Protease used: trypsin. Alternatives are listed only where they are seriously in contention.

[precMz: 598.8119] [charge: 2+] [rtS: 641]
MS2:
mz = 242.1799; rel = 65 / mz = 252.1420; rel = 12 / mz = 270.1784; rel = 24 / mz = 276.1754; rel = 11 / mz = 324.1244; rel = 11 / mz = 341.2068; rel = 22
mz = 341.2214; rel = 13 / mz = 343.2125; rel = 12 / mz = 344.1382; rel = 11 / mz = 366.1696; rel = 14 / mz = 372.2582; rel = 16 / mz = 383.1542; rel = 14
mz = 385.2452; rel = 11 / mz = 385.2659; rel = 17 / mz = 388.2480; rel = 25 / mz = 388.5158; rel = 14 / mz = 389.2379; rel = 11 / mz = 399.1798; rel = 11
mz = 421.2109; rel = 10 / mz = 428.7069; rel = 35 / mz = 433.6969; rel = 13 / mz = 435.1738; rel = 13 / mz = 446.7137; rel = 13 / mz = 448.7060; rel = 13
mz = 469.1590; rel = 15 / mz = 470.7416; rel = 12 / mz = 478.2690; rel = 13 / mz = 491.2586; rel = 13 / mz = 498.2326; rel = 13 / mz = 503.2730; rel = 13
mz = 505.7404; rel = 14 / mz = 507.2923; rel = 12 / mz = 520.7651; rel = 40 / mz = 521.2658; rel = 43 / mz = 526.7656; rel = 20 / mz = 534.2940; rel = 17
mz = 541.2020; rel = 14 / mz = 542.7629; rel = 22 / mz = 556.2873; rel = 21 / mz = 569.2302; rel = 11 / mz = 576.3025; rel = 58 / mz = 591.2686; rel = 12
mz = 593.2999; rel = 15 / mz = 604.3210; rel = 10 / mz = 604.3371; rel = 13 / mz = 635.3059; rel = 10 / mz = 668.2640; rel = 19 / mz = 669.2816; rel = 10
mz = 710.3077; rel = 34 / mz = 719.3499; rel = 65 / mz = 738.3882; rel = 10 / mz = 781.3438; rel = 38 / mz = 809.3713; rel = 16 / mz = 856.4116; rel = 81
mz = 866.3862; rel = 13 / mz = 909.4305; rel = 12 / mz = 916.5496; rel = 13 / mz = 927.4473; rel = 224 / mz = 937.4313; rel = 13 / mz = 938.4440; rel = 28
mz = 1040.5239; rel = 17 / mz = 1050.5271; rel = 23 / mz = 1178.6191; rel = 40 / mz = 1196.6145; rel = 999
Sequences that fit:
1) [+57.0215]-VLAHDTDGALK | likely
Neutral mass: 1195.609 Da
Assignments: 388.25 = y(4); 503.27 = y(5); 252.14 = y(5)++; 604.34 = y(6); 719.35 = y(7); 856.41 = y(8); 428.71 = y(8)++; 927.45 = y(9); 1040.52 = y(10); 520.77 = y(10)++; 270.18 = b(2); 341.22 = b(3); 478.27 = b(4); 593.30 = b(5); 809.37 = b(7); 866.39 = b(8); 433.70 = b(8)++; 937.43 = b(9); 1050.53 = b(10); 909.43 = y(9)-H2O; 242.18 = a(2); 1196.61 = precursor; 324.12 = int(AHD); 521.27 = y(10)++ isotope